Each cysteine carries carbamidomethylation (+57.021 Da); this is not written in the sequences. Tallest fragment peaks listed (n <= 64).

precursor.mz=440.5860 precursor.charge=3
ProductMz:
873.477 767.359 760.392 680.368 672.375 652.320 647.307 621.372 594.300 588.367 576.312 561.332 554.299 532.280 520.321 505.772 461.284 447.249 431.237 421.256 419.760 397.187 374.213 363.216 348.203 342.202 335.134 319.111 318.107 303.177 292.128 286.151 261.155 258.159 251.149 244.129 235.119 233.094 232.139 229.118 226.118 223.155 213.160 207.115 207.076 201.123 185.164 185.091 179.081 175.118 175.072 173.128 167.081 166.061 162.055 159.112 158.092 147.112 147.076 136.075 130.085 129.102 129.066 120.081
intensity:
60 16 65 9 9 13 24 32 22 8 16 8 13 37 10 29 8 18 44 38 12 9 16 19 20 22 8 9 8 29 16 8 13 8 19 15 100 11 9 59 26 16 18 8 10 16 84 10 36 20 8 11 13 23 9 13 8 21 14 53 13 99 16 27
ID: VLPHILDTGAAGR (99%)
Molecular formula: C58H98N18O17; Calculated monoisotopic mass: 1318.7357 Da; Precursor error: +0.3 ppm; Backbone bonds with an ion: 11 of 12; Protein's organism: Homo sapiens; Specificity: one end was not made by the enzyme
Peak annotations:
  158.09 y1-NH3
  175.12 y1
  185.16 a2
  213.16 b2
  232.14 y2
  286.15 y3-NH3
  303.18 y3
  342.20 int(ILD)
  348.20 int(LPH)
  374.21 y4
  431.24 y5
  461.28 int(LPHI)
  505.77 y10++
  532.28 y6
  554.30 y11++
  576.31 int(PHILD)
  647.31 y7
  760.39 y8
  873.48 y9

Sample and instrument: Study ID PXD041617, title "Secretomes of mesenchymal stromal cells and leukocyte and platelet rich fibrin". The sample was obtained from Homo sapiens. Sample details: material: L-PRF conditioned medium; extract: conditioned medium, 3 kDa ultrafiltration. Protease for the digest: trypsin. Instrument and fragmentation method: LTQ Orbitrap Elite, HCD.